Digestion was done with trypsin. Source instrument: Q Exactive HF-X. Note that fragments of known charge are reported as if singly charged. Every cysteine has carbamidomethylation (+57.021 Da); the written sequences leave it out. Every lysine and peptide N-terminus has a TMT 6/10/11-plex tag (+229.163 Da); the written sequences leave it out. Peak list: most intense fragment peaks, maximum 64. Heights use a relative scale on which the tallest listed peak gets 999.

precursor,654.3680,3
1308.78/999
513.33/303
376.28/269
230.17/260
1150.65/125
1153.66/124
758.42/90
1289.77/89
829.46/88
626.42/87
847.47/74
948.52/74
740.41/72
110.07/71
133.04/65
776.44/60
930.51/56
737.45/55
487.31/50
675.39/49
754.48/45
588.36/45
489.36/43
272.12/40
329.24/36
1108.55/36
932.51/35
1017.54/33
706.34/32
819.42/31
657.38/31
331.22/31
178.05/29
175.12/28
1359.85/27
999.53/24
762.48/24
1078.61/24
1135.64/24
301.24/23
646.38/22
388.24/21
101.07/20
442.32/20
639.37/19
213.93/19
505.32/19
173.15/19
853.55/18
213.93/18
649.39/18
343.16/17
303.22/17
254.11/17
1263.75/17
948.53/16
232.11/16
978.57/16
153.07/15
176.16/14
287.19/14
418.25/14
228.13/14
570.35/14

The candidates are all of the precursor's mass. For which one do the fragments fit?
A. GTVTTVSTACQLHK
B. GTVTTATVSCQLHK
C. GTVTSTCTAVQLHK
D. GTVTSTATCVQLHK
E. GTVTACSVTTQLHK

Option: D; peptide: GTVTSTATCVQLHK. Ion matches (b and y): 8 for A, 8 for B, 12 for C, 14 for D and 9 for E.

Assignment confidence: confident
Peak identities: y(1) at 376.28, y(2) at 513.33, y(3) at 626.42, y(4) at 754.48, y(5) at 853.55, b(1) at 287.19, b(2) at 388.24, b(3) at 487.31, b(4) at 588.36, b(5) at 675.39, b(6) at 776.44, b(7) at 847.47, b(8) at 948.52, b(9) at 1108.55, y(4)-NH3 at 737.45, b(4)-H2O at 570.35, b(5)-H2O at 657.38, b(6)-H2O at 758.42, b(7)-H2O at 829.46, b(8)-H2O at 930.51, imm. Q at 101.07, imm. H at 110.07, imm. C(cam) at 133.04, intact tag at 230.17